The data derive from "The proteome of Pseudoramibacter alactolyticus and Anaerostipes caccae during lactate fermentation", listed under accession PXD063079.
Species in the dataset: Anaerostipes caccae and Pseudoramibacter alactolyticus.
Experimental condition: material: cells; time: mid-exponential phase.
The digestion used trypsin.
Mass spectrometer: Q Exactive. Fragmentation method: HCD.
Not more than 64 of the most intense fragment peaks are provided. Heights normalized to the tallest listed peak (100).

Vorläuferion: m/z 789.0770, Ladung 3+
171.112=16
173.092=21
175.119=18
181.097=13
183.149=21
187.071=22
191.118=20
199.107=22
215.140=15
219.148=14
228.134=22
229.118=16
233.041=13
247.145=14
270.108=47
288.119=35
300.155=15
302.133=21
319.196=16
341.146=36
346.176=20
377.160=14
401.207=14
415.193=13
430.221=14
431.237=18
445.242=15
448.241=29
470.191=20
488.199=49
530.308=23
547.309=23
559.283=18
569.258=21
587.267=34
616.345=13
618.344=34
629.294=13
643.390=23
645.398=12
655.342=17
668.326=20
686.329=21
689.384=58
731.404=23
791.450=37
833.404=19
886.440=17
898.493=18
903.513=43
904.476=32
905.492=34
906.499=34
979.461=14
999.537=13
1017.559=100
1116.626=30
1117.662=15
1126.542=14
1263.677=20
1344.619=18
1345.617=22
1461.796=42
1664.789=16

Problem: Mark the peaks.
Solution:
171.112,internal AV
173.092,internal AT
181.097,internal PT-H2O
187.071,b2
199.107,internal PT
215.140,internal LT
219.148,internal VF-CO
228.134,internal NL
229.118,internal EV
247.145,internal VF
270.108,b3-H2O
288.119,b3
300.155,internal AEV
302.133,internal TAE
319.196,y3
341.146,b4-H2O
346.176,internal PTF
445.242,internal PTFV
448.241,y4
470.191,b5-H2O
488.199,b5
547.309,y5
569.258,b6-H2O
587.267,b6
618.344,y6
668.326,b7-H2O
686.329,b7
689.384,y7
731.404,y14^2+
833.404,b8
903.513,y9
1017.559,y10
1116.626,y11
1461.796,y14

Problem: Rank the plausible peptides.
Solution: DATAEVVFAPTFVNLTAAVEATK
Est. probability: 0.90

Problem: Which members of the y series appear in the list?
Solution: y3, y4, y5, y6, y7, y9, y10, y11 and y14.

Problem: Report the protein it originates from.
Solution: Triosephosphate isomerase (tpiA, E6MEK9, Pseudoramibacter alactolyticus), residues 33 to 55.

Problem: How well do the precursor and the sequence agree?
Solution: The error is -5.1 ppm, given a calculated m/z of 789.0810.

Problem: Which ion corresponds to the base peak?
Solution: m/z 1017.559 = y10; the last 10 residues (NLTAAVEATK), charge 1+.